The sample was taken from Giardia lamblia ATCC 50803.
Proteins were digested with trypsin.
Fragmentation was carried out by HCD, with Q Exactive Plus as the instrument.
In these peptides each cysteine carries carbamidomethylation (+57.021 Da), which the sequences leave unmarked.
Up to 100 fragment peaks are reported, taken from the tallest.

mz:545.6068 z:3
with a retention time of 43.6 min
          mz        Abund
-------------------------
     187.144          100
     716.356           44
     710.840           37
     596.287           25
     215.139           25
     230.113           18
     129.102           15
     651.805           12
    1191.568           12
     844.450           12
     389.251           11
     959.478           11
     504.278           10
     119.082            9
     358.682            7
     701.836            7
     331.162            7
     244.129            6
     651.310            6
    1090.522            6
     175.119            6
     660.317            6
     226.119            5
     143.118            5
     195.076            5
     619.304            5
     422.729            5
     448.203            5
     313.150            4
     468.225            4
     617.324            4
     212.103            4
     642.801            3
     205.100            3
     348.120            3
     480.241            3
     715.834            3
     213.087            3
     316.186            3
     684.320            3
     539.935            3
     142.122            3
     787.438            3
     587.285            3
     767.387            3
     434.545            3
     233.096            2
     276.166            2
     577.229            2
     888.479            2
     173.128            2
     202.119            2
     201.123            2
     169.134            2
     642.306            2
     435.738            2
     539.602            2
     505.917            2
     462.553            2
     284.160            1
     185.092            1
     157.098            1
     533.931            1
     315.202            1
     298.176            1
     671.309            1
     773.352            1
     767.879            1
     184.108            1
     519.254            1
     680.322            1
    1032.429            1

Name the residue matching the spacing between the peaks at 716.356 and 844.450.
The gap comes to 128.094. The residue that fits is lysine (K), residue mass 128.095.

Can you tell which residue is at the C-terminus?
Arginine [R].

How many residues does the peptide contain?
Residue count: 14.

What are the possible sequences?
1. TLTQTMDKPDDLTR: 99%

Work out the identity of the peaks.
175.119 is y(1) | 276.166 is y(2) | 389.251 is y(3) | 504.278 is y(4) | 619.304 is y(5) | 716.356 is y(6) | 358.682 is y(6)^2 | 844.450 is y(7) | 422.729 is y(7)^2 | 959.478 is y(8) | 480.241 is y(8)^2 | 1090.522 is y(9) | 1191.568 is y(10) | 596.287 is y(10)^2 | 660.317 is y(11)^2 | 710.840 is y(12)^2 | 767.387 is y(13)^2 | 215.139 is b(2) | 316.186 is b(3) | 680.322 is b(12)^2 | 244.129 is y(4)-17^2 | 587.285 is y(10)-18^2 | 651.310 is y(11)-18^2 | 651.805 is y(11)-17^2 | 701.836 is y(12)-18^2 | 298.176 is b(3)-18 | 773.352 is b(7)-18 | 187.144 is a(2) | 539.602 is prec-18^3 | 539.935 is prec-17^3 | 185.092 is PD-28 internal | 202.119 is TQ-28 internal | 205.100 is TM-28 internal | 212.103 is TQ-18 internal | 213.087 is PD internal | 230.113 is TQ internal | 233.096 is TM internal | 313.150 is TQT-18 internal | 331.162 is TQT internal | 348.120 is TMD internal

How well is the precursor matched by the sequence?
That is an error of +0.3 ppm, since the calculated m/z is 545.6067.

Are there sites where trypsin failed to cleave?
No.

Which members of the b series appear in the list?
b2, b3 and b12.